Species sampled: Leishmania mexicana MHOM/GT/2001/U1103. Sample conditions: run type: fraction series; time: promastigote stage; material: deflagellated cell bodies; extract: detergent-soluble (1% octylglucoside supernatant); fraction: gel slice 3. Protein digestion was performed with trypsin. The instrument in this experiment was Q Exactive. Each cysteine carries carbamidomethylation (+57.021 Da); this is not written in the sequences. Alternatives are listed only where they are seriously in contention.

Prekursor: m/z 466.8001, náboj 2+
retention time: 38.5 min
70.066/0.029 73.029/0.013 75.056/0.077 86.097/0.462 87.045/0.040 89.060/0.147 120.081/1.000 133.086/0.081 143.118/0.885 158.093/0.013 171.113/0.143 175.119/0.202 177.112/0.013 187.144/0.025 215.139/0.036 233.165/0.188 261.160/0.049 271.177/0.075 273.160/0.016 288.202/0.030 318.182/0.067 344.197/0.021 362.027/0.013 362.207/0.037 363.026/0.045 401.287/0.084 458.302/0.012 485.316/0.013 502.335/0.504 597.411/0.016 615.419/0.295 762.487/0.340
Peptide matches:
  GIFLTLIR (confidence 99%)
Modifications: none; Chemical formula: C45H77N11O10; Precursor error: +0.2 ppm; Bond coverage: 6 of 7; From protein: Nucleolar complex protein 2 (LMXM_18_1610, E9ARU5); Order not shown by the fragments: G1-I2
Ions assigned: 86.097 (imm(L/I)), 120.081 (imm(F)), 143.118 (a2), 158.093 (y1-NH3), 171.113 (b2), 175.119 (y1), 187.144 (internal LT-CO), 215.139 (internal LT), 233.165 (internal IF-CO), 261.160 (internal IF), 271.177 (y2-NH3), 288.202 (y2), 318.182 (b3), 344.197 (internal FLT-H2O), 362.207 (internal FLT), 401.287 (y3), 502.335 (y4), 597.411 (y5-H2O), 615.419 (y5), 762.487 (y6)